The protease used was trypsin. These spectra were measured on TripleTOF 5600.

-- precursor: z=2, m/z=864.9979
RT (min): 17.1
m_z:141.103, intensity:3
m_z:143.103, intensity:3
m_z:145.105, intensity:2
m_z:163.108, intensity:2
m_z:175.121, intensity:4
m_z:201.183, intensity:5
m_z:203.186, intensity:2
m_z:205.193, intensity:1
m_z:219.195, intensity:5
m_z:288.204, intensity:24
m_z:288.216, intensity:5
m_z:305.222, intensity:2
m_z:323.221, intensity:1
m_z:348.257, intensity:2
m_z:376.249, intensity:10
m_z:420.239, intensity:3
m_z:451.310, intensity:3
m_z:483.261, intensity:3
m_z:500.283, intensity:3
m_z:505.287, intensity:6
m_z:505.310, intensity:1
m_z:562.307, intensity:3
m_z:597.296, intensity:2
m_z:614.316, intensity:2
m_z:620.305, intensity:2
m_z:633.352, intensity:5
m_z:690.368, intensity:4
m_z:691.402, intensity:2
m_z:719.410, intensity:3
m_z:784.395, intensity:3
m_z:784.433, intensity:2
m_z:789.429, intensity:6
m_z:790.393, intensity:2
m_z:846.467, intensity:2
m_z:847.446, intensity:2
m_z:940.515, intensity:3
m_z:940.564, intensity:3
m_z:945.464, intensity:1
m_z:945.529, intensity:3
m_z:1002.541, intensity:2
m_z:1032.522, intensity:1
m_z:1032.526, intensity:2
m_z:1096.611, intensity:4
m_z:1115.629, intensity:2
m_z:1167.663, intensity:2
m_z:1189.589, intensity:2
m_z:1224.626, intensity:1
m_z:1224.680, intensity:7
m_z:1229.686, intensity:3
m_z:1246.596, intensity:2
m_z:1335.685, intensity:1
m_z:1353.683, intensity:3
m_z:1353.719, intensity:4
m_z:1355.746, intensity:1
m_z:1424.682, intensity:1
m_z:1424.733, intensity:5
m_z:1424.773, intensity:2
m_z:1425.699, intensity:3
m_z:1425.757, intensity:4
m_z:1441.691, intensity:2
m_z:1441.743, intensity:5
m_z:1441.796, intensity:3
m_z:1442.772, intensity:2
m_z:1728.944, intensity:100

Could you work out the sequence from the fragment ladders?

From precursor m/z 864.9979 and charge 2+, the neutral mass comes to 1727.981 Da.

The y series is read from the C-terminus and starts from water plus a proton (19.018):
y1 175.121: +156.103 = R
y2 288.204: +113.083 = L/I
y4 500.283: +212.079 = a gap that could be D + P
y5 614.316: +114.033 = N
y7 784.433: +170.117 = a gap that could be A + V, or G + L/I
y 940.515: +156.082 = a gap that could be R, or G + V
y 1096.611: +156.096 = a gap that could be R, or G + V
y 1167.663: +71.052 = A
y 1224.680: +57.017 = G
y 1353.719: +129.039 = E
What is left from the last y ion to MH+: 375.27 = A with the terminal +304.21

Reading the b ions from the N-terminus, with a proton (1.007) as the start:
b1 376.249: +375.242 = A with the terminal +304.21
b2 505.287: +129.038 = E
b3 562.307: +57.020 = G
b4 633.352: +71.045 = A
b5 690.368: +57.016 = G
b6 789.429: +99.061 = V
b7 846.467: +57.038 = G
b8 945.529: +99.062 = V
b9 1002.541: +57.012 = G
b10 1115.629: +113.088 = L/I
b11 1229.686: +114.057 = N

What the steps support is [iTRAQ8plex]-AEGAGVGVGLN[212.079]LR; they leave the rest open. Each L may be isoleucine.

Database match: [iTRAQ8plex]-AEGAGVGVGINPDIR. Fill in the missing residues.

Gap 212.079 -> PD (212.080)
Total: 1727.947 Da calculated, 1727.981 Da from the precursor.

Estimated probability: 0.99
Matched peaks:
175.121 → y1
288.204 → y2
500.283 → y4
614.316 → y5
784.433 → y7
940.515 → y9
1096.611 → y11
1167.663 → y12
1224.680 → y13
1353.719 → y14
376.249 → b1
505.287 → b2
562.307 → b3
633.352 → b4
690.368 → b5
789.429 → b6
846.467 → b7
945.529 → b8
1002.541 → b9
1115.629 → b10
1229.686 → b11
1441.743 → b13
483.261 → y4-NH3
597.296 → y5-NH3
1335.685 → y14-H2O
1424.733 → b13-NH3
348.257 → a1
1728.944 → precursor